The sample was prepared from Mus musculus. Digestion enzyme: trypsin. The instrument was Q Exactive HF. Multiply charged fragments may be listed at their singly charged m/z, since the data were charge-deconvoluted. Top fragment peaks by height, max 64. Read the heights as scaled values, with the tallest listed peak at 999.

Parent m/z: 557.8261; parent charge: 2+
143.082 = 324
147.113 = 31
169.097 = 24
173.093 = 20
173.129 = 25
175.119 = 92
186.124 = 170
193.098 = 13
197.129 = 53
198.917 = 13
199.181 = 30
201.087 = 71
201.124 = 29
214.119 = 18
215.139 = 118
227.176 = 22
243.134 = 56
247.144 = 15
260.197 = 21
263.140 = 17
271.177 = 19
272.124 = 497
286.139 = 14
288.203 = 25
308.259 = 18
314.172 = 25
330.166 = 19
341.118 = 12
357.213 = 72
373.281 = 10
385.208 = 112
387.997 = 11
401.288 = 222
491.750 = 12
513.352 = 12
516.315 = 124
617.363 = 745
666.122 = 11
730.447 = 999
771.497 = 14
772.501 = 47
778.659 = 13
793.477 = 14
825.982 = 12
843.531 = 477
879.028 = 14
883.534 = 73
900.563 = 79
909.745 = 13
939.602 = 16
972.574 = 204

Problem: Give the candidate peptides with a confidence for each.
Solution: AAEIITDLLR
Estimated confidence: confident

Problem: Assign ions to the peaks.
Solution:
175.119 → y1
288.203 → y2
401.288 → y3
516.315 → y4
617.363 → y5
730.447 → y6
843.531 → y7
972.574 → y8
143.082 → b2
272.124 → b3
385.208 → b4
271.177 → y2-NH3
357.213 → y6-NH3^2
173.093 → internal AE-CO
197.129 → internal IT-H2O
199.181 → internal II-CO
201.087 → internal AE
215.139 → internal IT
227.176 → internal II
243.134 → internal EI
314.172 → internal AEI
330.166 → internal ITD

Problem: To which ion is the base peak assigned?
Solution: mz=730.447; ion=y6; description=the last 6 residues (ITDLLR), charge 1+

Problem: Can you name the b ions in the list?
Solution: b2, b3 and b4.

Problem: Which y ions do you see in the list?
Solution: y1, y2, y3, y4, y5, y6, y7 and y8.

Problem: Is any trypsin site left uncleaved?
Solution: It has none.